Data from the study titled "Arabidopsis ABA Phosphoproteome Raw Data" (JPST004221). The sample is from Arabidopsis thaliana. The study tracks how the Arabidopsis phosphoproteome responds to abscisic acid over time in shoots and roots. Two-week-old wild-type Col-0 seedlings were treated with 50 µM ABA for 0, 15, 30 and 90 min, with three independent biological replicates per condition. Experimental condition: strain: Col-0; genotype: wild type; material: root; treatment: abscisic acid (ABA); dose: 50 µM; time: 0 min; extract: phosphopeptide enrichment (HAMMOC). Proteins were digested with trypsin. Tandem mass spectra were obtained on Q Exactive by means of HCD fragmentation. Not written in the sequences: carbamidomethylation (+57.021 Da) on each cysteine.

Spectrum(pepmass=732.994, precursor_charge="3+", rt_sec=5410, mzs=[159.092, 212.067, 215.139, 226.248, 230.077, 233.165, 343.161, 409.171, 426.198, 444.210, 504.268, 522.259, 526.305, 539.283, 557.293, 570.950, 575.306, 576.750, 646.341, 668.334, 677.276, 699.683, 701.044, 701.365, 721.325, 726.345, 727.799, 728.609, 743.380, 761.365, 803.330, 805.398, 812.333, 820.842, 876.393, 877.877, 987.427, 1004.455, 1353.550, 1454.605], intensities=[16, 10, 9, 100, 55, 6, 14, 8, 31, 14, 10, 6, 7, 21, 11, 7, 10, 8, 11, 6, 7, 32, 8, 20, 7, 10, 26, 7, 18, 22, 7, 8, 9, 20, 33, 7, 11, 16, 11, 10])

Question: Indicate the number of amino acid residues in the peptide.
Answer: A total of 19 residues.

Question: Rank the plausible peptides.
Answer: DNLTLWTSDM[Oxidation]QDDAADEIK (almost certain, 99%)

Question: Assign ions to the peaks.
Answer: 504.268 [y4], 575.306 [y5 +A], 646.341 [y6 +A], 761.365 [y7 +D], 876.393 [y8 +D], 1004.455 [y9 +Q], 1353.550 [y12 +SDM[Oxidation]], 677.276 [y12(2+)], 1454.605 [y13 +T], 727.799 [y13(2+)], 820.842 [y14(2+) +W], 230.077 [b2 +DN], 343.161 [b3 +L], 444.210 [b4 +T], 557.293 [b5 +L], 743.380 [b6 +W], 987.427 [y9-NH3], 812.333 [y14-NH3(2+)], 212.067 [b2-H2O], 426.198 [b4-H2O], 539.283 [b5-H2O], 726.345 [b6-NH3], 215.139 [internal-LT], 159.092 [immonium W]

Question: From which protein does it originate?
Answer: 14-3-3-like protein GF14 omega (GRF2, Q01525), residues 229 to 247; the same sequence is also encoded elsewhere (other genes: 1).

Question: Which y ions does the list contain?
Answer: y4, y5, y6, y7, y8, y9, y12, y13 and y14.

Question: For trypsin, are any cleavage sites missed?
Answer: None present.

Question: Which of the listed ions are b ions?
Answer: b2, b3, b4, b5 and b6.